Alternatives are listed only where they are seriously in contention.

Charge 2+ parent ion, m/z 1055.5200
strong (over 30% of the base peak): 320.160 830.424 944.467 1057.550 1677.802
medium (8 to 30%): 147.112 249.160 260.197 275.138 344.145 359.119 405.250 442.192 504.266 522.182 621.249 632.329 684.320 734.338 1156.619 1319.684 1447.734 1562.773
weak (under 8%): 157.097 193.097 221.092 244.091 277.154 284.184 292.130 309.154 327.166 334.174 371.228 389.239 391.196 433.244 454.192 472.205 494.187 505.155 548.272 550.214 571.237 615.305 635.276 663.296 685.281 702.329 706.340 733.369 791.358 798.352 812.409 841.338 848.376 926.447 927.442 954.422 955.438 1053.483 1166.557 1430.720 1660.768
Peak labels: 147.112 is y1 +K, 260.197 is y2 +L, 389.239 is y3 +E, 504.266 is y4 +D, 632.329 is y5 +Q, 733.369 is y6 +T, 830.424 is y7 +P, 944.467 is y8 +N, 1057.550 is y9 +L, 1156.619 is y10 +V, 1319.684 is y11 +Y, 1447.734 is y12 +Q, 1562.773 is y13 +D, 1677.802 is y14 +N(+0.98), 157.097 is b2 +VG, 320.160 is b3 +Y, 433.244 is b4 +I, 548.272 is b5 +N(+0.98), 663.296 is b6 +D, 791.358 is b7 +Q, 954.422 is b8 +Y, 1053.483 is b9 +V, 371.228 is y3-18, 812.409 is y7-18, 927.442 is y8-17, 1430.720 is y12-17, 1660.768 is y14-17, 405.250 is a4, 193.097 is internal GY-28, 221.092 is internal GY, 244.091 is internal DQ, 249.160 is internal YI-28, 277.154 is internal YI, 292.130 is internal QY, 309.154 is internal PTQ-18, 327.166 is internal PTQ, 334.174 is internal GYI, 344.145 is internal IN(+0.98)D, 359.119 is internal N(+0.98)DQ, 391.196 is internal QYV, 442.192 is internal PTQD, 472.205 is internal IN(+0.98)DQ, 522.182 is internal N(+0.98)DQY, 571.237 is internal PTQDE, 684.320 is internal PTQDEL
Likeliest peptide: VGYIN(+0.98)DQYVLNPTQDELK
ID confidence: 99%
Modified residues: deamidation on N5; Monoisotopic mass: 2109.0266 Da; Intensity explained: 88%; Backbone bonds with an ion: 16 of 17; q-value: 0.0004; From protein: Polyribonucleotide nucleotidyltransferase (pnp, Q8X9M3); Location: 154-171

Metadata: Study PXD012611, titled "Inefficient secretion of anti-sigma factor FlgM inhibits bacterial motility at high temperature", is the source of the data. Organism(s): Escherichia coli. Sample conditions: run type: fraction series; material: cells; pool: peptides of all growth temperatures (37°C and 42°C); extract: high pH reversed-phase peptide fraction. Enzyme: trypsin. The data come from Q Exactive.